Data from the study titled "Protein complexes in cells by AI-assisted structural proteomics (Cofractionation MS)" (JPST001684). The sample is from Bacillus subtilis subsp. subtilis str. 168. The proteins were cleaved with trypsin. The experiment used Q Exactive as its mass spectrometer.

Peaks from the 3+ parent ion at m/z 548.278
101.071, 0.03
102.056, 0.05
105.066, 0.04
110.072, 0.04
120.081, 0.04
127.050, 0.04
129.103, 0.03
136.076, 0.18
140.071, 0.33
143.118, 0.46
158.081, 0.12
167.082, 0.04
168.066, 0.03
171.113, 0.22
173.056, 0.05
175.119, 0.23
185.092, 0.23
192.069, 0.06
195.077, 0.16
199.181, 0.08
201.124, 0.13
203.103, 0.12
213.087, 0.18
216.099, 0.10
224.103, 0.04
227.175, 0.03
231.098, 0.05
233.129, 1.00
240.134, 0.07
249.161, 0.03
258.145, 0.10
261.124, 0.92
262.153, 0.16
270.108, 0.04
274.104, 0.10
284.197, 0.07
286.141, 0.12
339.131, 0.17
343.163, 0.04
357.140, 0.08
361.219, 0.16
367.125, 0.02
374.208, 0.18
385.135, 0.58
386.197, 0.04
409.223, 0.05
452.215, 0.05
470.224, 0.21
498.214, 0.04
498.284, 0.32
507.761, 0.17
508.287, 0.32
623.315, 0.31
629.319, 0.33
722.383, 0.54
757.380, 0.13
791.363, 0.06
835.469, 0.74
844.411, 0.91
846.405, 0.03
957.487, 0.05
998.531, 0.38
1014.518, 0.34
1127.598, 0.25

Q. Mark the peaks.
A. [(175.12, "y1"), (262.15, "y2"), (361.22, "y3"), (498.28, "y4"), (757.38, "y6"), (844.41, "y7"), (957.49, "y8"), (507.76, "y9++"), (1127.60, "y10"), (231.10, "b2"), (629.32, "b6"), (1014.52, "b10"), (213.09, "b2-H2O"), (270.11, "b3-H2O"), (385.14, "b4-H2O"), (498.21, "b5-H2O"), (102.06, "a1"), (203.10, "a2"), (240.13, "internal-GIS-H2O"), (258.15, "internal-GIS"), (274.10, "internal-TGD"), (284.20, "internal-ILG"), (286.14, "internal-GDI"), (101.07, "Imm-Q"), (110.07, "Imm-H")]

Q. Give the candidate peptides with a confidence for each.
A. ETGDILGISQMHVSR - almost certain